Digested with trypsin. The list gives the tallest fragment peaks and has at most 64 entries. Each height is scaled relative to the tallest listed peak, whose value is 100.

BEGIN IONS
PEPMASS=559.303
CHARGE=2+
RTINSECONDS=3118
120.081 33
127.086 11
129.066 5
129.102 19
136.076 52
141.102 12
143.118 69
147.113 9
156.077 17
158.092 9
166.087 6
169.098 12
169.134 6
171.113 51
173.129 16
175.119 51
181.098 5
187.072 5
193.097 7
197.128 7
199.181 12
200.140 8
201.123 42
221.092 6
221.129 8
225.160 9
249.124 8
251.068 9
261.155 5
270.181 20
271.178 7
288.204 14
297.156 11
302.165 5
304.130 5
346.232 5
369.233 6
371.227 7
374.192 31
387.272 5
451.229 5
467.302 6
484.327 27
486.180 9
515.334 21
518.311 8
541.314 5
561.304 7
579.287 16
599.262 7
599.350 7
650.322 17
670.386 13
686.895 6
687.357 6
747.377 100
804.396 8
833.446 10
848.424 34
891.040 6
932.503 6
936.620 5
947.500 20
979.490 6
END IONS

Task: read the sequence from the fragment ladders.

Precursor m/z = 559.303, charge = 2+, neutral mass = 1116.591 Da.

y ions read from the C-terminal end; the starting point is water plus a proton (19.018):
y1 175.119: +156.101 = R
y3 451.229: +276.110 = tentatively E + F, order unknown
y4 579.287: +128.058 = Q
y5 650.322: +71.035 = A
y6 747.377: +97.055 = P
y7 848.424: +101.047 = T
y8 947.500: +99.076 = V
From the last y ion up to MH+: 170.10 = tentatively A + V, or G + L/I, order unknown

Stepping through the b ions from the N-terminus, beginning from a proton (1.007):
b2 171.113: +170.106 = tentatively A + V, or G + L/I, order unknown
b3 270.181: +99.068 = V
b4 371.227: +101.046 = T

Result: <170.106>VTPAQ<276.110>R, incomplete where a mass is shown.

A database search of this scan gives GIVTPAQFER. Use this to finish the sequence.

The gap of 170.106 is GI, calculated 170.106.
The gap of 276.110 is FE, calculated 276.111.
The whole peptide comes to 1116.593 Da, against 1116.591 measured.

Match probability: 0.99
Peak annotations: 120.08 [immonium F]; 141.10 [internal-PA-CO]; 143.12 [a2]; 158.09 [y1-NH3]; 169.10 [internal-PA]; 171.11 [b2]; 173.13 [internal-VT-CO]; 175.12 [y1]; 201.12 [internal-VT]; 270.18 [b3]; 297.16 [internal-PAQ]; 371.23 [b4]; 374.19 [y6 2+]; 451.23 [y3]; 579.29 [y4]; 650.32 [y5]; 747.38 [y6]; 848.42 [y7]; 947.50 [y8]
Another precursor seems to contribute: SM[+15.9949]NHLLQYGEPVIR, charge 3, m/z 558.29; its peaks: 288.20 [y2]; 387.27 [y3]; 484.33 [y4]; 599.26 [b5]; 670.39 [y6]; 833.45 [y7]